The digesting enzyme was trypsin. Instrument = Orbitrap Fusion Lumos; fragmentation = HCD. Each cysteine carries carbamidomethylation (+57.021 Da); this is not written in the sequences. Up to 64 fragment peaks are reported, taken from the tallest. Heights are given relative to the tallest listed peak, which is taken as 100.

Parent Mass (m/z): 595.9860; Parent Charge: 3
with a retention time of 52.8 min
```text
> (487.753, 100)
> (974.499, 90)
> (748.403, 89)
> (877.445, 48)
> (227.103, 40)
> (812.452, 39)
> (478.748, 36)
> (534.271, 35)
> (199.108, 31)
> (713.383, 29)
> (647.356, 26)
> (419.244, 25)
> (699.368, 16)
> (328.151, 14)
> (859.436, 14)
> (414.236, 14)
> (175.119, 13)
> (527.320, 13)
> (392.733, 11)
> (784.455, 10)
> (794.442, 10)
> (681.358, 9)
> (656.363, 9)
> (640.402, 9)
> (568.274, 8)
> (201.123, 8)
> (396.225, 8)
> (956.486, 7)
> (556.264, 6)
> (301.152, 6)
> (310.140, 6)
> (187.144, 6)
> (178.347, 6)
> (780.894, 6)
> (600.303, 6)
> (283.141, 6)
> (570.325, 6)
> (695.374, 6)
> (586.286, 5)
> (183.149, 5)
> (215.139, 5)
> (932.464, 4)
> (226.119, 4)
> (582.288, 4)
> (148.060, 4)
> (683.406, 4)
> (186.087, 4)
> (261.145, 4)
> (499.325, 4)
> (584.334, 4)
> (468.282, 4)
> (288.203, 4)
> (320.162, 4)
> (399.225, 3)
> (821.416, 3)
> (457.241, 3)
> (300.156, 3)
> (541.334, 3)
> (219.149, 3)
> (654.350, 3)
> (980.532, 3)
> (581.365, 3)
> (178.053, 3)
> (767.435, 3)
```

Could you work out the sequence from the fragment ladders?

Precursor at m/z 595.9860 and 3+, hence neutral mass 1784.936 Da.

y-ion ladder, read starting at the C-terminus, from H2O plus a proton (19.018):
y1 175.119: +156.101 = R
y2 288.203: +113.084 = L/I
y3 419.244: +131.041 = M
y4 534.271: +115.027 = D
y5 647.356: +113.085 = L/I
y6 748.403: +101.047 = T
y7 877.445: +129.042 = E
y8 974.499: +97.054 = P
Difference between MH+ and the last y ion: 811.44 = a gap, left open

Reading from the N-terminal end, the b series starts at a proton (1.007):
b ion 301.152: +300.145 = a gap, left open
b ion 414.236: +113.084 = L/I
b ion 527.320: +113.084 = L/I
b ion 656.363: +129.043 = E
b ion 713.383: +57.020 = G
b ion 812.452: +99.069 = V

From these steps alone: <gap 300.145>LLEGVPETLDMLR. Mass does not tell L from I, so L stands for either.

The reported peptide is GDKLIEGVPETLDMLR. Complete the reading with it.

Gap 300.145 -> GDK (300.143)
Calculated mass 1784.934 Da; observed 1784.936 Da.

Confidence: 99%
Peak annotations: y(1) at 175.119; int. TL-CO at 187.144; b(4)-NH3(2+) at 199.108; int. TL at 215.139; int. PE at 227.103; b(3)-H2O at 283.141; y(2) at 288.203; int. IEG at 300.156; b(3) at 301.152; int. PET-H2O at 310.140; int. PET at 328.151; b(4)-H2O at 396.225; int. IEGV at 399.225; b(4) at 414.236; y(3) at 419.244; y(8)-H2O(2+) at 478.748; y(8)(2+) at 487.753; a(5) at 499.325; b(5) at 527.320; y(4) at 534.271; int. PETLD at 556.264; y(5) at 647.356; b(6) at 656.363; b(7)-H2O at 695.374; b(7) at 713.383; y(6) at 748.403; a(8) at 784.455; b(8)-H2O at 794.442; b(8) at 812.452; y(7)-H2O at 859.436; y(7) at 877.445; y(8)-H2O at 956.486; y(8) at 974.499